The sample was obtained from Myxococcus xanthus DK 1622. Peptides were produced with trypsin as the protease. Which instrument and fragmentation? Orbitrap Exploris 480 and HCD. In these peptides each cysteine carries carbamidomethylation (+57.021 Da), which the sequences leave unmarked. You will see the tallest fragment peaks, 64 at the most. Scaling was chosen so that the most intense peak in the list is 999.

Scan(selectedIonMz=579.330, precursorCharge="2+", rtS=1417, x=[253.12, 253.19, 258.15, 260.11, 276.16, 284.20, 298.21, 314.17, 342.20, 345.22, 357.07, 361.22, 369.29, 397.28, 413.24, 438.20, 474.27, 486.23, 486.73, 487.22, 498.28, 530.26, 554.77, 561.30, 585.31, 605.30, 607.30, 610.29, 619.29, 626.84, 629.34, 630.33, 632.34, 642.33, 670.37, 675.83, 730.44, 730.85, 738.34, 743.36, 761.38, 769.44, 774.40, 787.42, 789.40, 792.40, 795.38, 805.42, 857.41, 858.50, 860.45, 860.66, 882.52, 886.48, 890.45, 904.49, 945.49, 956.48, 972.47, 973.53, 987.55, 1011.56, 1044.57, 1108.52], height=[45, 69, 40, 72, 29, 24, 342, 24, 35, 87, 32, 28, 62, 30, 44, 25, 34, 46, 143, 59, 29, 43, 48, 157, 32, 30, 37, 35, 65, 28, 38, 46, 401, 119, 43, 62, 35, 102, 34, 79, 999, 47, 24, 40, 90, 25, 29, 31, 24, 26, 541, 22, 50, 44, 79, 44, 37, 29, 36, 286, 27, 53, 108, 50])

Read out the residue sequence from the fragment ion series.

In neutral form, the 2+ precursor at m/z 579.330 has a mass of 1156.645 Da.

y fragments, read from the C-terminus, starting with one water and one proton (19.018):
y? 345.22: +326.20 = a gap, left open
y? 474.27: +129.05 = E
y? 561.30: +87.03 = S
y? 632.34: +71.04 = A
y? 761.38: +129.04 = E
y? 860.45: +99.07 = V
y? 973.53: +113.08 = L/I
y? 1044.57: +71.04 = A
Step from the last y ion to MH+: 113.08 = L/I

b ladder (N-terminus first), start = proton (1.007):
b? 298.21: +297.20 = a gap, left open
b? 397.28: +99.07 = V

So far the sequence reads LALVEASE<326.20>, with masses in place of the unread parts. Read L as L or I.

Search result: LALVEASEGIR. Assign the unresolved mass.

Gap 326.20 -> GIR (326.207)
The peptide's calculated mass is 1156.645 Da.

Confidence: 99%
Ion assignments: y_7 761.38 | y_8 860.45 | y_6 632.34 | b_3 298.21 | y_9 973.53 | y_5 561.30 | y_10 1044.57 | y_3 345.22 | y_7-H2O 743.36 | a_4 369.29 | ALVE internal 413.24 | LVE internal 342.20 | y_4 474.27 | b_4 397.28 | ALV internal 284.20